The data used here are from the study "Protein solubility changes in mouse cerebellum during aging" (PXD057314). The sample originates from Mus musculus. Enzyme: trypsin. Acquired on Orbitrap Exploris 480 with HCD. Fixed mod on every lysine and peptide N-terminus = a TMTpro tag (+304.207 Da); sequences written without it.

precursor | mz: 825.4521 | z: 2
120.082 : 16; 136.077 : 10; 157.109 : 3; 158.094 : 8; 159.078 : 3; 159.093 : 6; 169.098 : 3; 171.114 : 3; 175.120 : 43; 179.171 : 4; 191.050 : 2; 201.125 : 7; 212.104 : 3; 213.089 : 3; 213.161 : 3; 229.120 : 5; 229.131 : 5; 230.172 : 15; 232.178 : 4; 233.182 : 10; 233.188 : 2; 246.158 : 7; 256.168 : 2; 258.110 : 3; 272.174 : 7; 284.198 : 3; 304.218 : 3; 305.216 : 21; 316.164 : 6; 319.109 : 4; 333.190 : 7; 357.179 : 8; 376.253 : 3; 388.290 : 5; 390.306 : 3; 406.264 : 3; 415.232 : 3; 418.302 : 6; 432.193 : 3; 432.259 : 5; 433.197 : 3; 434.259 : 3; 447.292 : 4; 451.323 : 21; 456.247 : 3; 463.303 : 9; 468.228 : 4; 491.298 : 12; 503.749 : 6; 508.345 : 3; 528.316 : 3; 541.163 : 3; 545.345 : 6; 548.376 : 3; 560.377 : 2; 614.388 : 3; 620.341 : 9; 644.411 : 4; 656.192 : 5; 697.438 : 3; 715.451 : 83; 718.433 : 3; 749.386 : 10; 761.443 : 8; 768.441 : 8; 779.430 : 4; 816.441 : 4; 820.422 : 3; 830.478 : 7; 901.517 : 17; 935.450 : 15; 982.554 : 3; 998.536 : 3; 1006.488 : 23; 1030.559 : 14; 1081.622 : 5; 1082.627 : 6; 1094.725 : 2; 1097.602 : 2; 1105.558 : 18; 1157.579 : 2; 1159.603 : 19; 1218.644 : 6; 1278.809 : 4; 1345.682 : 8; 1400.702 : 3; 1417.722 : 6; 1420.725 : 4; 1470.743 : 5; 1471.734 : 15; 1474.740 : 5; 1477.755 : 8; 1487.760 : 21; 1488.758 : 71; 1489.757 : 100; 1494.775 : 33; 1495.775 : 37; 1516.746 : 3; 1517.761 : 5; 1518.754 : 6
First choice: WEEADAVIVSAR
Reliability: 99%
Competing matches: none
Formula: C67[13C]7H117N17[15N]2O23
Precursor mass error: +9.2 ppm
Intensity explained: 40%
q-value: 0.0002
From protein: Ceramide synthase (Tlcd3b, Q7TNV1)
Position in protein: 31-42
Neutral mass: 1648.890 Da
Order not shown by the fragments: none
Fragment annotation: 715.45 -> y7, 175.12 -> y1, 1006.49 -> b6, 305.22 -> whole tag, 1159.60 -> y11, 1105.56 -> b7, 901.52 -> y9, 935.45 -> b5, 1030.56 -> y10, 491.30 -> b1, 749.39 -> b3, 620.34 -> b2, 463.30 -> a1, 357.18 -> ADAV internal, 158.09 -> y1-NH3, 830.48 -> y8, 246.16 -> y2, 333.19 -> y3, 316.16 -> y3-NH3, 1218.64 -> b8, 159.09 -> imm. W, 545.35 -> y5, 229.13 -> y2-NH3, 432.26 -> y4, 644.41 -> y6, 816.44 -> precursor-H2O 2+, 820.42 -> b4, 415.23 -> y4-NH3, 697.44 -> y7-H2O, 528.32 -> y5-NH3, 284.20 -> AVI internal, 157.11 -> y1-H2O, 258.11 -> ADA internal